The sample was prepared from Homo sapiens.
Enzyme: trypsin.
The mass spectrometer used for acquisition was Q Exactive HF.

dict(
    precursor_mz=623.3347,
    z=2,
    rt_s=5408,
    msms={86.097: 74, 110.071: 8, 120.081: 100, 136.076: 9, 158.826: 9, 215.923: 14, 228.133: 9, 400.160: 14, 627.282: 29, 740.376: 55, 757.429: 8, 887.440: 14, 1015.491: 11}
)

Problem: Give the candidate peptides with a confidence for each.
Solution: {"DFHINLFQVL": "99%"}

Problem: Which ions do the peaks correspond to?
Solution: 400.16 b3 +DFH; 627.28 b5 +IN; 740.38 b6 +L; 887.44 b7 +F; 1015.49 b8 +Q; 228.13 internal IN; 86.10 immonium L/I; 110.07 immonium H; 120.08 immonium F

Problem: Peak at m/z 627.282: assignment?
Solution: Identity of m/z 627.282: b5 - the first 5 residues (DFHIN), charge 1+.

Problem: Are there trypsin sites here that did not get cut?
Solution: Missed sites: 0.